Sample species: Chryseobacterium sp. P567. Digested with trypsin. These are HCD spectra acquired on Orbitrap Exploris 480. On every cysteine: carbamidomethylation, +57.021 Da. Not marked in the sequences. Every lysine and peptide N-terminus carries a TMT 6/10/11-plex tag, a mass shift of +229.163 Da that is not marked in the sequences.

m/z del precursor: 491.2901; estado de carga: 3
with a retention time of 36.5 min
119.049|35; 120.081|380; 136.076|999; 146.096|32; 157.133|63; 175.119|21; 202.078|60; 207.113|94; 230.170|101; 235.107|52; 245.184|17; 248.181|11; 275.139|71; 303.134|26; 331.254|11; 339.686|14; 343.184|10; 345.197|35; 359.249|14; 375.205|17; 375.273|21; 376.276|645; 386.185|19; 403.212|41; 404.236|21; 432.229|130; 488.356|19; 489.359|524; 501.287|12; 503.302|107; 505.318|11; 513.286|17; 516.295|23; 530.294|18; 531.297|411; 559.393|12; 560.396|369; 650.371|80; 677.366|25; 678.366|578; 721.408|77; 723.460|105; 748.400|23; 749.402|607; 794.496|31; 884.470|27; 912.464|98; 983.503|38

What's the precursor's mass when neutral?
The expression (m/z − 1.00728) × 3 evaluates to 1470.848 Da.

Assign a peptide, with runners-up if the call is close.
{"DSVFAYAIK": "99%"}

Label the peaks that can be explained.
[(136.076, "Y immonium"), (376.276, "y1"), (749.402, "b5"), (678.366, "b4"), (489.359, "y2"), (531.297, "b3"), (120.081, "F immonium"), (560.396, "y3"), (432.229, "b2"), (503.302, "a3"), (723.460, "y4"), (230.170, "tag ion"), (912.464, "b6"), (207.113, "internal AY-CO"), (650.371, "a4"), (721.408, "a5"), (235.107, "internal AY"), (983.503, "b7"), (345.197, "b1"), (794.496, "y5"), (884.470, "a6"), (404.236, "a2"), (513.286, "b3-H2O"), (245.184, "y2 2+"), (359.249, "y1-NH3")]

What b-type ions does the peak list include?
b1, b2, b3, b4, b5, b6 and b7.

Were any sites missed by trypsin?
No missed cleavages.

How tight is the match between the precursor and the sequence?
Referenced to the computed m/z of 491.2902, the error is -0.2 ppm.